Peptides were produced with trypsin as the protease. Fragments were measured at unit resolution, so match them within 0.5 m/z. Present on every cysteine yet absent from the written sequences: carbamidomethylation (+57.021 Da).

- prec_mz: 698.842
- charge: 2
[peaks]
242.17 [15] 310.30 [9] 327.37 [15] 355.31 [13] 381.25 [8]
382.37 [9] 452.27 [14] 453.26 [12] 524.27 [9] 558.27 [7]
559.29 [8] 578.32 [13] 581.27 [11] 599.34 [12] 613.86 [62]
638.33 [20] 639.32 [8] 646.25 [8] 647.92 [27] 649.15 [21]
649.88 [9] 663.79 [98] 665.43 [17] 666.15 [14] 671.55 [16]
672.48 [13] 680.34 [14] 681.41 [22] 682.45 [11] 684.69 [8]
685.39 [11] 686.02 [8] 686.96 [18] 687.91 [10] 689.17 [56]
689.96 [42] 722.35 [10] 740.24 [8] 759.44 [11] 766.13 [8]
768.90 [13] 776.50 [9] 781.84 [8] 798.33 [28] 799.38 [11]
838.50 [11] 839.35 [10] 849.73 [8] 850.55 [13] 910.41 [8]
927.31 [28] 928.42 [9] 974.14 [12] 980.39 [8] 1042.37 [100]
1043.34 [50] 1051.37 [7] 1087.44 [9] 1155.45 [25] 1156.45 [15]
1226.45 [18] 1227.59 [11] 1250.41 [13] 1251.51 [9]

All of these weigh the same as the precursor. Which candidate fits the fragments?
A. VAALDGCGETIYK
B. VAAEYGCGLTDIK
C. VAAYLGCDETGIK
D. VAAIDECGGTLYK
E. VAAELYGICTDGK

The peptide is VAAIDECGGTLYK (D). Ion matches (b and y): 15 for A, 8 for B, 8 for C, 19 for D and 7 for E.

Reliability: confident
Ion assignments: y_9 (1042.37), y_11^2 (613.86), y_9 M+1 (1043.34), y_8 (927.31), y_7 (798.33), y_10 (1155.45), y_6 (638.33), y_11 (1226.45), y_10 M+1 (1156.45), b_3 (242.17), b_5-18 (452.27), b_12 (1250.41), y_10^2 (578.32), b_4 (355.31), b_6 (599.34), y_5 (581.27), y_11 M+1 (1227.59), y_7 M+1 (799.38), y_4 (524.27), b_11 (1087.44), b_12 M+1 (1251.51), y_8 M+1 (928.42), y_6 M+1 (639.32), y_8-17 (910.41)